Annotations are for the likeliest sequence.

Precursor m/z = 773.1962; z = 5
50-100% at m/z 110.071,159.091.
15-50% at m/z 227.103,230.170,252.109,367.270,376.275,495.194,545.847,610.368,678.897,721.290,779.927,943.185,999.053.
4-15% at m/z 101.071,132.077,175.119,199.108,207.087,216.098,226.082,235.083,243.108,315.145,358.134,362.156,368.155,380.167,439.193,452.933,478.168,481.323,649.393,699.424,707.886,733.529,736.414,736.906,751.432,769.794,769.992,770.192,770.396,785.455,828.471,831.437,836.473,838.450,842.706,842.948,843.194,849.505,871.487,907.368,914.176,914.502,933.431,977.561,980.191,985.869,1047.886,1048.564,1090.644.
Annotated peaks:
mz,ion
101.071,imm(Q)
110.071,imm(H)
159.091,imm(W)
199.108,int PE-CO
216.098,int QS
227.103,int PE
230.170,cleaved tag
235.083,b2-NH3
243.108,int NQ
252.109,b2
315.145,int WQ
358.134,int NQD
362.156,b3-H2O
367.270,y2++
376.275,y1
380.167,b3
452.933,y7+++
478.168,b4-NH3
481.323,y4++
495.194,b4
545.847,y5++
610.368,y6++
678.897,y7++
721.290,b6
733.529,y2
736.414,y8++
769.794,parent-NH3^5
769.992,parent-NH3^5 13C
770.192,parent-NH3^5 13C2
770.396,parent-NH3^5 13C3
779.927,y9++
785.455,y14+++
828.471,y15+++
836.473,y10++
871.487,y16+++
907.368,b7
914.176,y17+++
914.502,y17+++ 13C
933.431,b13++
943.185,y18+++
985.869,y19+++
999.053,y13++
1047.886,y20+++
Top hit: HNQDPEWQSQEEK(+229.16)PEVISDHEEIDK(+229.16)K(+229.16) - almost certain, 99%
Elemental formula: C159[13C]12H264N41[15N]3O57; Calculated mass: 3860.9426 Da; Precursor error: +0.5 ppm; Explained intensity: 82%; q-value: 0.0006; Protein: SPARC (SPARCL1, A0A8P0PH25)

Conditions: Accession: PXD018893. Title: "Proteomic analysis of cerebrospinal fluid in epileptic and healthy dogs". The sample was taken from Canis lupus familiaris. Conditions of this sample: material: cerebrospinal fluid. Digested with trypsin. Measurements were performed with Q Exactive Plus as the instrument.